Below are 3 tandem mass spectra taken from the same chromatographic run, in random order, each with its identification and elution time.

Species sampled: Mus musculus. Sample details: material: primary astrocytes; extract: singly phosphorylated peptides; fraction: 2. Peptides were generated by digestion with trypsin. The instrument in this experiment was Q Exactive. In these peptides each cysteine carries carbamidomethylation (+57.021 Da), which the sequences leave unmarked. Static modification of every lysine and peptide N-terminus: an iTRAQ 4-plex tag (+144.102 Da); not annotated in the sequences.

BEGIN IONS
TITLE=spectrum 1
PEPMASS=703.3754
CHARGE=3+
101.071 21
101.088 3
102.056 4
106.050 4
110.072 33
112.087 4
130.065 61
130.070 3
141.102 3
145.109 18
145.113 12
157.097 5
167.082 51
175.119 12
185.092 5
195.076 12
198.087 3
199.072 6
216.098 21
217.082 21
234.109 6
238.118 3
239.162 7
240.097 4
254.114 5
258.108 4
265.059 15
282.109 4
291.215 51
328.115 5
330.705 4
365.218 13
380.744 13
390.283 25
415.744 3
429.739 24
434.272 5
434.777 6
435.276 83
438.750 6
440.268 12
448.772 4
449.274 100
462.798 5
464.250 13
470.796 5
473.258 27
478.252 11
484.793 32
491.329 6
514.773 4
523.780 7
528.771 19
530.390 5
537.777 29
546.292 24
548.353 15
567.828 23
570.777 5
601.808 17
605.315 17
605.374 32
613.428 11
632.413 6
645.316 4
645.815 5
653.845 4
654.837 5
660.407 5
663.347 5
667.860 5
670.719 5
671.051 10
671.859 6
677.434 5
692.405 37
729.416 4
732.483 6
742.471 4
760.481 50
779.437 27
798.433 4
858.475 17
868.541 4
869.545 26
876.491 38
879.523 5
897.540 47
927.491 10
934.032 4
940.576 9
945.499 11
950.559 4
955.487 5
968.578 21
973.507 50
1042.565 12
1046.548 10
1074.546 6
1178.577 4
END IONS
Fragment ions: b5^2 449.274 | internal PS-H2O 167.082 | y1 291.215 | b4 760.481 | b5 897.540 | y8 876.491 | y6 692.405 | Imm-H 110.072 | b6^2 484.793 | y5 605.374 | y9-H3PO4^2 473.258 | y7 779.437 | a5 869.545 | y2 390.283 | b8-H3PO4^2 567.828 | b6 968.578 | internal GGT 216.098 | whole tag 145.109 | y8-H2O 858.475 | internal PS[+79.9663] 265.059 | y4 548.353 | b4^2 380.744 | b5-H2O^2 440.268 | y10-H3PO4 1042.565 | b3-H2O 613.428 | precursor-H3PO4^3 iso1 671.051 | a6 940.576 | y8^2 438.750 | a4 732.483 | y3 491.329 | b2 530.390 | internal PS-CO 157.097 | internal PS 185.092 | y10^2 570.777 | b5-H2O 879.523 | precursor-H3PO4^3 670.719 | b4-H2O 742.471 | Imm-E 102.056 | b6-H2O 950.559 | internal GGT-H2O 198.087
Match: LKTEHAPS[+79.9663]PSSGGTVK (99%)
RT (min): 57.1

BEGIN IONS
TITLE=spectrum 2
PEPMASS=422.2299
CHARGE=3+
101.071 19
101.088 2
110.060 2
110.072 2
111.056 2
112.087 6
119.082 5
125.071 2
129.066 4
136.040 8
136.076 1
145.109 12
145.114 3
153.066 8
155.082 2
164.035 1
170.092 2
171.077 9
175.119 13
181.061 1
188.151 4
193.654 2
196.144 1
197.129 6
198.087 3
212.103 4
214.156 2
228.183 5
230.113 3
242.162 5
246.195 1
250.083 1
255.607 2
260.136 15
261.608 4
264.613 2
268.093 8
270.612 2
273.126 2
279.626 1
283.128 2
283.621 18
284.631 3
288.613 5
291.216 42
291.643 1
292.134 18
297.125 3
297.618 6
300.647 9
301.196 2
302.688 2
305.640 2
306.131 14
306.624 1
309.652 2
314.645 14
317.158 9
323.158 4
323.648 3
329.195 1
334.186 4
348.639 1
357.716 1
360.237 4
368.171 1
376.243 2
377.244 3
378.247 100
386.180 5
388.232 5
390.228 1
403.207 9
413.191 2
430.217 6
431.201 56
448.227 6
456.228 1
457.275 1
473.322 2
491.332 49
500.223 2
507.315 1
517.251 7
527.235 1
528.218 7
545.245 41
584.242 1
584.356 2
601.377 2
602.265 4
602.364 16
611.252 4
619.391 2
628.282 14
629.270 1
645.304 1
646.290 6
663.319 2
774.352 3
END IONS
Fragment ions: y2 378.247 | b3 431.201 | y3 491.332 | y1 291.216 | b4 545.245 | Imm-Q 101.071 | y4-NH3 602.364 | b1 260.136 | b5-H2O 628.282 | whole tag 145.109 | a3 403.207 | b2 317.158 | b4-NH3 528.218 | a4 517.251 | b5 646.290 | y2-H2O 360.237 | internal TQ-H2O 212.103 | b6 774.352 | internal TQ 230.113 | b3-H2O 413.191 | y4-H2O 601.377 | y4-H2O^2 301.196 | y4 619.391 | y3-H2O 473.322 | b4-H2O 527.235 | b5-NH3 629.270
Match: DGNNTQLSK (99%)
RT (min): 44.8

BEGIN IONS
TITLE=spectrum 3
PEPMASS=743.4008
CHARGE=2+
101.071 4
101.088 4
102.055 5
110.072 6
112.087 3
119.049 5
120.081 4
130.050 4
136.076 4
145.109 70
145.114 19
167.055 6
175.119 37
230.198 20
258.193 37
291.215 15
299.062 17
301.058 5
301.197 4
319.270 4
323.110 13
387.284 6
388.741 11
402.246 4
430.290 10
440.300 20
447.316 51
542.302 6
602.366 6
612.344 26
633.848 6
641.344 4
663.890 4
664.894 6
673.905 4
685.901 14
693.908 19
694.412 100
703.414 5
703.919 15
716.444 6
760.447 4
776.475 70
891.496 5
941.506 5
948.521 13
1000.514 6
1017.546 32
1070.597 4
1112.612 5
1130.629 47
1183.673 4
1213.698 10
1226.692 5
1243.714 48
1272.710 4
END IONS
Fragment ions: precursor-H3PO4^2 694.412 | y5 776.475 | whole tag 145.109 | y2 447.316 | y9-H3PO4 1130.629 | y1 175.119 | b1 258.193 | y8-H3PO4 1017.546 | b5-H3PO4 612.344 | a1 230.198 | b3-H3PO4 440.300 | y7 948.521 | y5^2 388.741 | b9-H3PO4 1213.698 | y2-NH3 430.290 | internal SIEK 602.366 | Imm-E 102.055 | b8-H3PO4 941.506 | y6 891.496 | internal EK 402.246 | Imm-R-NH3 112.087
Match: LLS[+79.9663]GDSIEKR (99%)
RT (min): 85.7